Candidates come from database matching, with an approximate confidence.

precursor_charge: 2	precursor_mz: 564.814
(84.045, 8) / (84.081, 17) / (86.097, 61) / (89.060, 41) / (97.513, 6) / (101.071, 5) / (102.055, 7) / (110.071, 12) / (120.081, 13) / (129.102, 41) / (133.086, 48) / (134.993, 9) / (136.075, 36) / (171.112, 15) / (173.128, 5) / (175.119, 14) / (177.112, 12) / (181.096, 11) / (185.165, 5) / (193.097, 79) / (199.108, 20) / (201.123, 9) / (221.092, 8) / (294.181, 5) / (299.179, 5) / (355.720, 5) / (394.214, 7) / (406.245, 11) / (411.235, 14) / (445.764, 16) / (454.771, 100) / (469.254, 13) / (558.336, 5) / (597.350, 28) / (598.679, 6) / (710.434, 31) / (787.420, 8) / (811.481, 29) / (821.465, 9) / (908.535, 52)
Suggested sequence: GYPTIKFFR (99%)
Monoisotopic mass: 1127.6128 Da
Matched intensity: 68%
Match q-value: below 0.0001
From protein: Protein disulfide-isomerase (P4HB, P07237)
Position in protein: 98-106
Order taken from the database: G1-Y2
Fragment ions: 84.08 [imm K-17]; 86.10 [imm L/I]; 120.08 [imm F]; 136.08 [imm Y]; 171.11 [internal PT-28]; 175.12 [y_1]; 181.10 [internal PT-18]; 193.10 [a_2]; 199.11 [internal PT]; 221.09 [b_2]; 299.18 [y_4(2+)]; 355.72 [y_5(2+)]; 406.25 [y_6(2+)]; 445.76 [y_7-18(2+)]; 454.77 [y_7(2+)]; 469.25 [y_3]; 597.35 [y_4]; 710.43 [y_5]; 811.48 [y_6]; 908.54 [y_7]

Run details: Species listed for the study: Homo sapiens and Mus musculus. Digestion enzyme: trypsin. The instrument was Q Exactive.